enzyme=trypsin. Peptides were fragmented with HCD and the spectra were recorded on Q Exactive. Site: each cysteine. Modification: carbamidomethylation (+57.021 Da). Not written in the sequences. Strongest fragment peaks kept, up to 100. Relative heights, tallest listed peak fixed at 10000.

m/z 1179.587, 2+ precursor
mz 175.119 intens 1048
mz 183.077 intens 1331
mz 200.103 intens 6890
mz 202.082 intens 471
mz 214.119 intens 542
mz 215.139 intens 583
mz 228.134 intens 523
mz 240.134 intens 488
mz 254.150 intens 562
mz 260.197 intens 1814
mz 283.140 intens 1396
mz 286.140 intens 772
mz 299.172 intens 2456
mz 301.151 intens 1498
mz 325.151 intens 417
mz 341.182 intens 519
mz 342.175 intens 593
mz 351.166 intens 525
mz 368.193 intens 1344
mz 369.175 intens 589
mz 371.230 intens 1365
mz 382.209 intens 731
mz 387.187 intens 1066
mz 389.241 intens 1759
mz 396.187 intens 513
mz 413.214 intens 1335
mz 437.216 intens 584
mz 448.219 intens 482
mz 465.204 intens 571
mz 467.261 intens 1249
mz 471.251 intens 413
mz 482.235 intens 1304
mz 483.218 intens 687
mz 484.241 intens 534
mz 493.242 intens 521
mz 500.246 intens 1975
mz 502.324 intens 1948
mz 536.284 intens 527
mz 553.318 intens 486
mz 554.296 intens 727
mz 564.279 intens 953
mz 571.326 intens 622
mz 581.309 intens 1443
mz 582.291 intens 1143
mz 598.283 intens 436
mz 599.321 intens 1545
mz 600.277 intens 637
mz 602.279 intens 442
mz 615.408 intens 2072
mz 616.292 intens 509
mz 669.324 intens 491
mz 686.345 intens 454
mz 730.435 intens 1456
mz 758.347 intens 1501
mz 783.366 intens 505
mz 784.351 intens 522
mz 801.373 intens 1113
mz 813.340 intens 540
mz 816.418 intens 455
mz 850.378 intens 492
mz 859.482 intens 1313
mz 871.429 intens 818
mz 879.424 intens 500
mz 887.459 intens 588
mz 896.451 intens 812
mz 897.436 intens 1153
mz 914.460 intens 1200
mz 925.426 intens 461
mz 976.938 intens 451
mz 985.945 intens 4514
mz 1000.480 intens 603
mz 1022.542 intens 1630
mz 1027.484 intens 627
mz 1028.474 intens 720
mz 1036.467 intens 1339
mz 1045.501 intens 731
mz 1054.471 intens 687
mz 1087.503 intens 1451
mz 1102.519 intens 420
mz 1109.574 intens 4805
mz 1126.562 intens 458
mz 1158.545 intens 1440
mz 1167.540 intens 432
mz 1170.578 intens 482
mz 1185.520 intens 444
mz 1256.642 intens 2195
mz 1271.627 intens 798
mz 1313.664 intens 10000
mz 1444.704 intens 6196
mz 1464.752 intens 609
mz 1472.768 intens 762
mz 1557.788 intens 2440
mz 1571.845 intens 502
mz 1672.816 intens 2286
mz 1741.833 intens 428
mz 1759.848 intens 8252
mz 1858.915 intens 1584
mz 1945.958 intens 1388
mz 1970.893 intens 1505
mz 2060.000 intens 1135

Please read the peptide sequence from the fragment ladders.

Precursor neutral mass is 2357.159 Da (m/z 1179.587, charge state 2+).

We read the y series from the C-terminus, starting from water plus a proton (19.018):
y2 260.197: +241.179 = a gap that fits K + L/I (order open)
y3 389.241: +129.044 = E
y4 502.324: +113.083 = L/I
y5 615.408: +113.084 = L/I
y6 730.435: +115.027 = D
y7 859.482: +129.047 = E
y8 1022.542: +163.060 = Y
y9 1109.574: +87.032 = S
y10 1256.642: +147.068 = F
y11 1313.664: +57.022 = G
y12 1444.704: +131.040 = M
y13 1557.788: +113.084 = L/I
y14 1672.816: +115.028 = D
y15 1759.848: +87.032 = S
y16 1858.915: +99.067 = V
y17 1945.958: +87.043 = S
y18 2060.000: +114.042 = N
Subtracting the last y ion from MH+: 298.17 = unidentified residues

b series (read from the N-terminus; start 1.007, a proton):
b2 200.103: +199.096 = a gap that fits A + Q (order open)
b3 299.172: +99.069 = V
b4 413.214: +114.042 = N
b5 500.246: +87.032 = S
b6 599.321: +99.075 = V
b7 686.345: +87.024 = S
b8 801.373: +115.028 = D
b9 914.460: +113.087 = L/I
b10 1045.501: +131.041 = M
b11 1102.519: +57.018 = G

Sequence with mass gaps: [199.096 Da]VNSVSDLMGFSYEDLLE[241.179 Da]. Each L may be isoleucine.

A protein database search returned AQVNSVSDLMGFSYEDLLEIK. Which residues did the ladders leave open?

Gap 199.096 -> AQ (199.096)
Gap 241.179 -> IK (241.179)
Peptide mass: 2357.146 Da (calculated).

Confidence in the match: secure
Labelled peaks:
183.077	b2-NH3
200.103	b2
202.082	int. NS
214.119	int. VN
228.134	int. QV
260.197	y2
283.140	int. VNS-H2O
299.172	b3
301.151	int. VNS
342.175	int. QVN
371.230	y3-H2O
389.241	y3
396.187	b4-NH3
413.214	b4
482.235	b5-H2O
483.218	b5-NH3
500.246	b5
502.324	y4
581.309	b6-H2O
582.291	b6-NH3
599.321	b6
615.408	y5
669.324	b7-NH3
686.345	b7
730.435	y6
783.366	b8-H2O
784.351	b8-NH3
801.373	b8
859.482	y7
871.429	y15-H2O 2+
896.451	b9-H2O
897.436	b9-NH3
914.460	b9
1022.542	y8
1027.484	b10-H2O
1028.474	b10-NH3
1045.501	b10
1102.519	b11
1109.574	y9
1170.578	precursor-H2O 2+
1256.642	y10
1313.664	y11
1444.704	y12
1557.788	y13
1672.816	y14
1741.833	y15-H2O
1759.848	y15
1858.915	y16
1945.958	y17
2060.000	y18